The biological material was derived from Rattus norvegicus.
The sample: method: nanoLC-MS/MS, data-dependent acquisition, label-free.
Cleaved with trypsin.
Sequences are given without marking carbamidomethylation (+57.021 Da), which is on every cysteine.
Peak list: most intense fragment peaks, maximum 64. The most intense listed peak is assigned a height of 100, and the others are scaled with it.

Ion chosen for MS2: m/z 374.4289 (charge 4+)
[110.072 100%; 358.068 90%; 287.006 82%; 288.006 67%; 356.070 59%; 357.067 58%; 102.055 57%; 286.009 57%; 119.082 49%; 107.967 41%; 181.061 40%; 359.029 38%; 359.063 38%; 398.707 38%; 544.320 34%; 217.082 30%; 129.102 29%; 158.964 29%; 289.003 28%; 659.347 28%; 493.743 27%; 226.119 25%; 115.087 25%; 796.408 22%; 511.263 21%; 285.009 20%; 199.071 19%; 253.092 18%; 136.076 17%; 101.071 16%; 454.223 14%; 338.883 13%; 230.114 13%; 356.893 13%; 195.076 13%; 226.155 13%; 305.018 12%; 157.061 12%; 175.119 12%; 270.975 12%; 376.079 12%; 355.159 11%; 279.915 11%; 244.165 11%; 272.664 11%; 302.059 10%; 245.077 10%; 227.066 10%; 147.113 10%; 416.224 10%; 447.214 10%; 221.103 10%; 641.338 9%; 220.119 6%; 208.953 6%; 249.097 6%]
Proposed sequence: TQDEPQHDSGRPK (confidence 0.99)
Modifications: none; Monoisotopic mass: 1493.6859 Da; Error: +0.4 ppm; Intensity explained: 29%; Bonds covered: 7 of 12; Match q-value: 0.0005; Protein: RCG29588 (Prh1, A6IMC4); Location: 206-218; Organism: Rattus norvegicus; Precursor neutral mass: 1493.686 Da; Residues the ladder does not order: T1-Q2, D3-E4, P5-Q6, S9-R11
Peak assignments:
[110.072 100% (H immonium); 358.068 90% (?); 287.006 82% (?); 288.006 67% (?); 356.070 59% (?); 357.067 58% (?); 102.055 57% (E immonium); 286.009 57% (?); 119.082 49% (?); 107.967 41% (?); 181.061 40% (?); 359.029 38% (?); 359.063 38% (?); 398.707 38% (y(7) 2+); 544.320 34% (y(5)); 217.082 30% (?); 129.102 29% (y(1)-H2O); 158.964 29% (?); 289.003 28% (?); 659.347 28% (y(6)); 493.743 27% (?); 226.119 25% (?); 115.087 25% (?); 796.408 22% (y(7)); 511.263 21% (y(9) 2+); 285.009 20% (?); 199.071 19% (?); 253.092 18% (?); 136.076 17% (?); 101.071 16% (Q immonium); 454.223 14% (y(8)-NH3 2+); 338.883 13% (?); 230.114 13% (b(2)); 356.893 13% (?); 195.076 13% (?); 226.155 13% (y(2)-H2O); 305.018 12% (?); 157.061 12% (?); 175.119 12% (?); 270.975 12% (?); 376.079 12% (?); 355.159 11% (int. EPQ); 279.915 11% (?); 244.165 11% (y(2)); 272.664 11% (y(5) 2+); 302.059 10% (?); 245.077 10% (?); 227.066 10% (?); 147.113 10% (y(1)); 416.224 10% (?); 447.214 10% (?); 221.103 10% (?); 641.338 9% (y(6)-H2O); 220.119 6% (?); 208.953 6% (?); 249.097 6% (?)]